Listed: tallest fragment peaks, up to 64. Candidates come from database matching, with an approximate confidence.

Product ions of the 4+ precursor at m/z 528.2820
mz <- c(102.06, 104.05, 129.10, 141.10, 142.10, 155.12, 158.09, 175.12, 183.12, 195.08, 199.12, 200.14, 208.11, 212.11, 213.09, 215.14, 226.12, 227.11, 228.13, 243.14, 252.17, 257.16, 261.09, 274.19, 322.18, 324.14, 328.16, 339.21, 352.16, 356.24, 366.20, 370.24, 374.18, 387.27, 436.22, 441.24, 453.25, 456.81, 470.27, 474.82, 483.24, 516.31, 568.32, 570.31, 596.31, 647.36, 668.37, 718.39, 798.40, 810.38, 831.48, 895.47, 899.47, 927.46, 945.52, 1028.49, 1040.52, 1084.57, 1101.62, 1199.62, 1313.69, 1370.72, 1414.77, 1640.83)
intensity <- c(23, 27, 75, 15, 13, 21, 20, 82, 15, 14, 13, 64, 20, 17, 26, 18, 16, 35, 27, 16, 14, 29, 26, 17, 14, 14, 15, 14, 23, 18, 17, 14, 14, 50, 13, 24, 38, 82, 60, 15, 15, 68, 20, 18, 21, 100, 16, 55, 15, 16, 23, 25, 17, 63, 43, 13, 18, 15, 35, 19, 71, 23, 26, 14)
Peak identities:
mz,ion
175.12,y1
274.19,y2
387.27,y3
516.31,y4
647.36,y5
718.39,y6
831.48,y7
945.52,y8
1101.62,y9
1313.69,y11
1414.77,y12
1640.83,y14
228.13,b2
470.27,b4
158.09,y1-NH3
257.16,y2-NH3
370.24,y3-NH3
1084.57,y9-NH3
1199.62,y10-NH3
339.21,b3-NH3
453.25,b4-NH3
200.14,a2
243.14,int KN
374.18,int MEL
596.31,int PDRNL
102.06,imm(E)
104.05,imm(M)
Leading candidate: NLKNPETPDRNLAMELVR, 0.99
Mods: none | Monoisotopic mass: 2109.1001 Da | Bonds covered: 13 of 17 | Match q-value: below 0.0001 | Species: Corynebacterium glutamicum | Precursor neutral mass: 2109.099 Da | Order not shown by the fragments: N1-L2, K3-N4, P5-E6, P8-D9

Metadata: The sample material stems from Corynebacterium glutamicum ATCC 13032. The sample: strain: ATCC 13032; genotype: wild type; material: cells; medium: glucose minimal medium; time: late exponential phase; treatment: regular iron; dose: 36 µM iron. The digesting enzyme was trypsin. The spectra were recorded on TripleTOF 6600.